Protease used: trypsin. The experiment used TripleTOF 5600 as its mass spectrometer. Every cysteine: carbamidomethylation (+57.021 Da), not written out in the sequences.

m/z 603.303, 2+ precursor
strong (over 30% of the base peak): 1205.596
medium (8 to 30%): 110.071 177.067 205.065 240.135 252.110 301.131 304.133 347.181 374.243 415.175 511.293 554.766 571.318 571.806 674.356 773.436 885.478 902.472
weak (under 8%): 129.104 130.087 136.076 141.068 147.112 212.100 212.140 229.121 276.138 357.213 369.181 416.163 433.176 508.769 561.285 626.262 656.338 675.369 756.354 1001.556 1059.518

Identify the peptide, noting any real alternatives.
#1 M[Oxidation]GVEVYHNLK: confident

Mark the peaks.
110.071,H immonium
129.104,y1-H2O+
130.087,y1-NH3+
136.076,Y immonium
147.112,y1+
177.067,a2+
205.065,b2+
240.135,b3-CH4SO+
276.138,a3+
304.133,b3+
357.213,y3-NH3+
374.243,y3+
415.175,YHN internal
433.176,b4+
511.293,y4+
674.356,y5+
773.436,y6+
902.472,y7+
1001.556,y8+
1205.596,parent+

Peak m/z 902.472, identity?
Identity of m/z 902.472: y7+ - the last 7 residues (EVYHNLK), charge 1+.

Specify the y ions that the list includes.
y1, y3, y4, y5, y6, y7 and y8.

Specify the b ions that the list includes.
b2, b3 and b4.